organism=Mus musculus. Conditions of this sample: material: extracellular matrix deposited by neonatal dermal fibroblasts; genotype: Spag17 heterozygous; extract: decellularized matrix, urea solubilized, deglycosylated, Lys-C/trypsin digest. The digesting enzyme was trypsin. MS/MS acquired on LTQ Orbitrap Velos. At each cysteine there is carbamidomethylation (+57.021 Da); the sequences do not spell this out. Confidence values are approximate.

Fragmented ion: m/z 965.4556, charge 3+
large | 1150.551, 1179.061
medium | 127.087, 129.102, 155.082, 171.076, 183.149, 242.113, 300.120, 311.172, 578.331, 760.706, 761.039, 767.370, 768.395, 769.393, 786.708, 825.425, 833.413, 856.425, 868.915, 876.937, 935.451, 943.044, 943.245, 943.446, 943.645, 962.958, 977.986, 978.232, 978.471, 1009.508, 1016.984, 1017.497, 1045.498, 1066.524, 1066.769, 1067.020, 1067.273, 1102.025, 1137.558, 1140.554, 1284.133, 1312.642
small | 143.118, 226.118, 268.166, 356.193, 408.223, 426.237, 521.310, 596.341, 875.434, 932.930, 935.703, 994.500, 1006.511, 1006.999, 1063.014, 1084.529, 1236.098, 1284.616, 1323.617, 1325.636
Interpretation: no peptide assigned
Observed mass: 2893.345 Da